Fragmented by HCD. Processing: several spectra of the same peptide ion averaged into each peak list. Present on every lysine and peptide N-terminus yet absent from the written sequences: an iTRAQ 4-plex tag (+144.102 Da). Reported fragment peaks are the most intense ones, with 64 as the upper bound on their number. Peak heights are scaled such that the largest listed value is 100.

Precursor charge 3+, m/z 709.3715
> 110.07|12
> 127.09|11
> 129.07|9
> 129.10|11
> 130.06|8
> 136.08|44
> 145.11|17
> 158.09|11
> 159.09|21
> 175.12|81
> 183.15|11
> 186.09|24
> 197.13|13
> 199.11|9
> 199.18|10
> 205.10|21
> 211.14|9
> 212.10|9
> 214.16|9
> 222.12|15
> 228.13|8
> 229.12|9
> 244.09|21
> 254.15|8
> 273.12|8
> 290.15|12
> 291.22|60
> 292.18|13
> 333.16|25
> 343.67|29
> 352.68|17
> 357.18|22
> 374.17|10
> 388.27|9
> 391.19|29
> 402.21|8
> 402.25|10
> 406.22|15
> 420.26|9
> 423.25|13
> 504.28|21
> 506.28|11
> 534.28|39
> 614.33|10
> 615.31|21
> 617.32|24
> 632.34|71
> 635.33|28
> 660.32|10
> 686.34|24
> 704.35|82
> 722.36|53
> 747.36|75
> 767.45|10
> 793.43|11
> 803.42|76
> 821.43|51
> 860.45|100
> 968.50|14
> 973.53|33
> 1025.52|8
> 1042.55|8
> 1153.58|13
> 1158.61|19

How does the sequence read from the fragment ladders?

With a charge of 3+, the precursor at m/z 709.3715 amounts to 2125.093 Da as a neutral molecule.

Beginning at water plus a proton (19.018), read the y ions from the C-terminus:
y1 175.12: +156.10 = R
y2 290.15: +115.03 = D
y3 391.19: +101.04 = T
y4 504.28: +113.09 = L/I
y5 632.34: +128.06 = Q
y6 747.36: +115.02 = D
y7 860.45: +113.09 = L/I
y8 973.53: +113.08 = L/I
y10 1158.61: +185.08 = a gap that could be A + N, or G + Q
From the final y ion to the full peptide (MH+): 967.49 = a gap, not read here

Take a proton (1.007) as the start and read the b series from the N-terminus:
b1 292.18: +291.17 = F with the terminal +144.10
b2 406.22: +114.04 = N
b3 534.28: +128.06 = Q
b4 635.33: +101.05 = T
b5 722.36: +87.03 = S
b6 821.43: +99.07 = V
b7 968.50: +147.07 = F
b8 1025.52: +57.02 = G
b9 1153.58: +128.06 = Q

matched_peptide = FNQTSVFGQILDQITDR; calculated_mass = 2125.093 Da. These steps cannot tell L from I.

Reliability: confident, 99%
Assigned peaks: [(175.12, "y1"), (290.15, "y2"), (391.19, "y3"), (504.28, "y4"), (632.34, "y5"), (747.36, "y6"), (860.45, "y7"), (973.53, "y8"), (1158.61, "y10"), (292.18, "b1"), (406.22, "b2"), (534.28, "b3"), (635.33, "b4"), (722.36, "b5"), (821.43, "b6"), (968.50, "b7"), (1025.52, "b8"), (1153.58, "b9"), (158.09, "y1-NH3"), (273.12, "y2-NH3"), (374.17, "y3-NH3"), (614.33, "y5-H2O"), (615.31, "y5-NH3"), (617.32, "b4-H2O"), (704.35, "b5-H2O"), (803.42, "b6-H2O"), (506.28, "a3"), (793.43, "a6"), (186.09, "GQ internal"), (205.10, "FG internal"), (229.12, "LD internal"), (244.09, "DQ internal"), (333.16, "FGQ internal"), (357.18, "LDQ internal"), (145.11, "whole tag")]